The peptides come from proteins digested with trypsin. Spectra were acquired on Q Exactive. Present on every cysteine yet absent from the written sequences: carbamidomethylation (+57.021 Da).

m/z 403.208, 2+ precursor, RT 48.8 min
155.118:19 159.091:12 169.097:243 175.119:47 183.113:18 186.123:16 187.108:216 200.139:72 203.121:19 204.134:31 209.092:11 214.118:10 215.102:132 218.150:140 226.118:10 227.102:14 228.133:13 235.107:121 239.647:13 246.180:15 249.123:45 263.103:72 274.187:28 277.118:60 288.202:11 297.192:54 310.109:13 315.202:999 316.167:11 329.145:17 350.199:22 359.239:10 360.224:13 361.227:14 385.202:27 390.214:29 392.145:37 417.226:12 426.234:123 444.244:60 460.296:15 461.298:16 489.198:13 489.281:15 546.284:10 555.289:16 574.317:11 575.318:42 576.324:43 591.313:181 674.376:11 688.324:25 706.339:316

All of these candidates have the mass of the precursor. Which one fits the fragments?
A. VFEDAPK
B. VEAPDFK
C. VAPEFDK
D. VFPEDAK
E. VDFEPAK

E
Matched b and y ion counts: 2 for A, 1 for B, 1 for C, 2 for D and 6 for E.

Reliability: very high, 99%
Peak labels: 169.097 [internal PA], 187.108 [a2], 200.139 [y2-H2O], 209.092 [internal EP-H2O], 215.102 [b2], 218.150 [y2], 227.102 [internal EP], 235.107 [internal DF-CO], 249.123 [internal FE-CO], 263.103 [internal DF], 277.118 [internal FE], 297.192 [y3-H2O], 315.202 [y3], 392.145 [internal DFE], 426.234 [y4-H2O], 444.244 [y4], 489.198 [internal DFEP], 591.313 [y5], 688.324 [y6-H2O], 706.339 [y6]